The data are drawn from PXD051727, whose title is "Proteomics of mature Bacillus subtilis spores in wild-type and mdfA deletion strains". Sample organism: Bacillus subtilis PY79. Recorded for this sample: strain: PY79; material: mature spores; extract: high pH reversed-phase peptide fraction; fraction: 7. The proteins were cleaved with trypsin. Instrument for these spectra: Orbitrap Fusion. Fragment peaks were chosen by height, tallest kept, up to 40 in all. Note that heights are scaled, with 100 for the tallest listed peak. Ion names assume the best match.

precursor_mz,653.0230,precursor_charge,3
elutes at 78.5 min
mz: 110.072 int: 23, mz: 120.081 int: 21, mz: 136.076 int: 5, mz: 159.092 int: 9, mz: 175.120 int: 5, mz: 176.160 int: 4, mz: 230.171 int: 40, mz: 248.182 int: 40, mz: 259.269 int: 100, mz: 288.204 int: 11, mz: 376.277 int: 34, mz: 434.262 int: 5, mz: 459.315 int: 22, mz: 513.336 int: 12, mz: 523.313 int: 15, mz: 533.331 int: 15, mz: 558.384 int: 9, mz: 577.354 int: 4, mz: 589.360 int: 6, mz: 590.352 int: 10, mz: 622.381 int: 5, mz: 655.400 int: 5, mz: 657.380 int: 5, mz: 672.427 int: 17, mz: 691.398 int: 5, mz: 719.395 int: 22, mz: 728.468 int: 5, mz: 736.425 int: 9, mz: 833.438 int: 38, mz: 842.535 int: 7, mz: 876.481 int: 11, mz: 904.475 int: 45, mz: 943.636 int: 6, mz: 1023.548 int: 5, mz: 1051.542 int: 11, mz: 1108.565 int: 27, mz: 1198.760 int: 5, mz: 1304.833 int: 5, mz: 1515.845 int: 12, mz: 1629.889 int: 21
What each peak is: 904.475 (b(7)); 230.171 (intact tag); 833.438 (b(6)); 376.277 (y(1)); 1108.565 (b(9)); 719.395 (b(5)); 459.315 (y(2)-CH4SO); 120.081 (imm F); 672.427 (y(4)-CH4SO); 523.313 (y(2)); 533.331 (b(3)); 876.481 (a(7)); 1051.542 (b(8)); 590.352 (b(4)); 558.384 (y(3)-CH4SO); 736.425 (y(4)); 842.535 (y(6)-CH4SO); 434.262 (b(2)); 622.381 (y(3)); 691.398 (a(5)); 1023.548 (a(8))
Interpretation: (tmt)-FGVGENAFGINVM(ox)K(tmt) (99%)
Modified residues: a TMT 6/10/11-plex tag on the N-terminus, oxidation on M13 and a TMT 6/10/11-plex tag on K14; Molecular formula: C83[13C]8H143N19[15N]2O24S; Precursor mass error: -3.7 ppm; Share of listed intensity explained: 57%; Bonds covered: 12 of 13; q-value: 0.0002; Observed mass: 1956.047 Da; Stretches of unproven order: F1-G2